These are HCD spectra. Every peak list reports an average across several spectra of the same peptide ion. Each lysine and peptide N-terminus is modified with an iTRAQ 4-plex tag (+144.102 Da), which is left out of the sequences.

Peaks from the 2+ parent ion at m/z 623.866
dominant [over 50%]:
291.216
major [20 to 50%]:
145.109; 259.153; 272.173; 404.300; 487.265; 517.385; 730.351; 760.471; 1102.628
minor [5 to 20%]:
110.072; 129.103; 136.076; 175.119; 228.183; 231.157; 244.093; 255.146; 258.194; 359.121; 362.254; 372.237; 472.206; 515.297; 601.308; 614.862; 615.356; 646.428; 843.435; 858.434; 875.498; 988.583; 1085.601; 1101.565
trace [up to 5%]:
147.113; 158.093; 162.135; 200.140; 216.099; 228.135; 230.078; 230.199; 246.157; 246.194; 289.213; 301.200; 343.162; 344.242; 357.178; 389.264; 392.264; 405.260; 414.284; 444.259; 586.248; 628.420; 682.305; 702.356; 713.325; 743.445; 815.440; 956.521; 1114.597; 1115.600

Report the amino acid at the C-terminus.
K (lysine).

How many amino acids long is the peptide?
8 residues.

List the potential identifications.
  NLDNELIK [confident]

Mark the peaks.
y1 (291.216) | whole tag (145.109) | y2 (404.300) | b1 (259.153) | b3 (487.265) | b5 (730.351) | y5 (760.471) | y3 (517.385) | b6 (843.435) | parent-NH3++ (615.356) | y6 (875.498) | b4 (601.308) | b2 (372.237) | y7 (988.583) | y4 (646.428) | a1 (231.157) | DNE internal (359.121) | NE internal (244.093) | parent-H2O++ (614.862) | LDNE internal (472.206) | a5 (702.356) | a2 (344.242) | b7 (956.521) | NEL internal (357.178) | y4-H2O (628.420) | DN internal (230.078) | y5-NH3 (743.445) | LDN internal (343.162) | a6 (815.440) | b5-NH3 (713.325) | NE-CO internal (216.099)

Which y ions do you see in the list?
y1, y2, y3, y4, y5, y6 and y7.